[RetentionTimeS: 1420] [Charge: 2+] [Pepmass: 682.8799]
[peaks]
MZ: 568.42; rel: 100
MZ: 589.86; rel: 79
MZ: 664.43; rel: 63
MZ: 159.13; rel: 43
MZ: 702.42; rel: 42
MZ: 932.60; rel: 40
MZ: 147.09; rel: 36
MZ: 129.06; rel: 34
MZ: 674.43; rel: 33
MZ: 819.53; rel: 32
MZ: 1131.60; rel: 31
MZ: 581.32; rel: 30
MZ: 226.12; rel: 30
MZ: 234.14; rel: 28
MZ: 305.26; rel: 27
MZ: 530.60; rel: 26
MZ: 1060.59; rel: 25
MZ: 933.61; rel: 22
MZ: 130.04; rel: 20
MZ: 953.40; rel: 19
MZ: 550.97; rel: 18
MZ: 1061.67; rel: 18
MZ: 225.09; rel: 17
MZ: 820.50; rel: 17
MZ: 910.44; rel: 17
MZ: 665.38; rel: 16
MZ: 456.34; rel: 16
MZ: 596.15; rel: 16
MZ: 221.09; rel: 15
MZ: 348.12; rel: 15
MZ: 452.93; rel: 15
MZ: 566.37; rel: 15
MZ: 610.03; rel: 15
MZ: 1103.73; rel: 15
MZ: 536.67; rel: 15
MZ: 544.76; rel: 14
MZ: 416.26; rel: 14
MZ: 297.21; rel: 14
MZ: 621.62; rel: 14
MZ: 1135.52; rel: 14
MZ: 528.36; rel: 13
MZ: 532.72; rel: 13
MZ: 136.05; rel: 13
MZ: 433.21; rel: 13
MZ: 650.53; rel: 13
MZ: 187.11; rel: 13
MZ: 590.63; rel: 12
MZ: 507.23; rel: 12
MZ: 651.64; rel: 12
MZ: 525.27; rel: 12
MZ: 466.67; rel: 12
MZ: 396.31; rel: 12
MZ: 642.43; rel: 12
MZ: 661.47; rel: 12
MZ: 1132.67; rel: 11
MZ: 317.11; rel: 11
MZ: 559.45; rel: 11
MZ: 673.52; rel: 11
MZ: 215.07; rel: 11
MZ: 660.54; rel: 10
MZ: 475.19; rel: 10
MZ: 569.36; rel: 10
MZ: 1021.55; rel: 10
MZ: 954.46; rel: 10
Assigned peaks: 147.09 is y1, 234.14 is y2, 305.26 is y3, 433.21 is y4, 569.36 is b5, 819.53 is b7, 932.60 is b8, 1060.59 is b9, 1131.60 is b10, 610.03 is b11²⁺, 129.06 is y1-H2O, 416.26 is y4-NH3, 528.36 is y5-H2O, 136.05 is immonium Y, 820.50 is b7 iso1, 933.61 is b8 iso1, 1061.67 is b9 iso1, 1132.67 is b10 iso1
Peptide matches:
  VLRAESYLQASK 99%
Monoisotopic mass: 1363.7460 Da; Mass error: -0.5 ppm; Share of listed intensity explained: 30%; Cleavages seen: 6 of 11; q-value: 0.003; Observed mass: 1363.745 Da

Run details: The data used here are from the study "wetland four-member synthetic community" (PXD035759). Sample details: organism: Ruminiclostridium cellulolyticum + Desulfovibrio vulgaris + Methanospirillum hungatei + Methanosaeta concilii; strain: H10 + Hildenborough + JF-1 + GP6; material: cells (quad-culture cell pellet); medium: modified VM medium with 10 g/L cellulose. Protein cleavage by trypsin. Spectra were recorded on LTQ Orbitrap Elite using HCD fragmentation. Low-resolution MS/MS; allow 0.5 m/z on fragment masses.